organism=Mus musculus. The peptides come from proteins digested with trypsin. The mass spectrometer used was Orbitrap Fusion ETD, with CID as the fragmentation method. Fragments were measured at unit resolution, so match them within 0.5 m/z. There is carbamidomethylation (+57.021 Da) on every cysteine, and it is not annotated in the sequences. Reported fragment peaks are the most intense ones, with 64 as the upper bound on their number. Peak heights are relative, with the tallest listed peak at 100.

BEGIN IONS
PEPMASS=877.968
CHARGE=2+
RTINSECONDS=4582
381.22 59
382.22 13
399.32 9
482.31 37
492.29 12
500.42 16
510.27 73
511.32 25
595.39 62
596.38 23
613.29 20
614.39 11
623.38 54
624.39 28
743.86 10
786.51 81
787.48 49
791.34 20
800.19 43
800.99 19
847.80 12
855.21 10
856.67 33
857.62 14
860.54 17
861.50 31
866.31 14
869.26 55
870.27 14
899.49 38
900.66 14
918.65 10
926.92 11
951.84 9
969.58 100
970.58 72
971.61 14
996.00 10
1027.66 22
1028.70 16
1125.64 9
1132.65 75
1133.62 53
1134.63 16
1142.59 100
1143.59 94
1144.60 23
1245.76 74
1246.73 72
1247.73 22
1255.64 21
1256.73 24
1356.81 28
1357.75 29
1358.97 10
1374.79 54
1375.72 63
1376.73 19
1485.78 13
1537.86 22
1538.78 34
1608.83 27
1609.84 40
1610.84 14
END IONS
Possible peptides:
  [+43.0058]-LLETIDQLYLEYAK 90%
Molecular formula: C81H127N17O26; Source protein: Alpha-actinin-1 (Actn1, Q7TPR4); Observed mass: 1753.921 Da; Stretches of unproven order: none
Peaks accounted for:
- 969.58: b8
- 1142.59: y9
- 786.51: y6
- 1132.65: b9
- 1245.76: b10
- 510.27: y4
- 1246.73: b10+i
- 970.58: b8+i
- 595.39: b5-H2O
- 381.22: y3
- 869.26: parent-H2O^2
- 1374.79: b11
- 623.38: y5
- 1133.62: b9+i
- 787.48: y6+i
- 800.19: y13^2
- 899.49: y7
- 482.31: b4-H2O
- 1357.75: b11-NH3
- 1356.81: y11
- 624.39: y5+i
- 1608.83: b13
- 511.32: y4+i
- 596.38: b5-H2O+i
- 1027.66: y8
- 1537.86: b12
- 1255.64: y10
- 613.29: b5
- 1028.70: y8+i
- 500.42: b4
- 900.66: y7+i
- 382.22: y3+i
- 1485.78: y12
- 492.29: y4-H2O
- 399.32: b3
- 1125.64: y9-NH3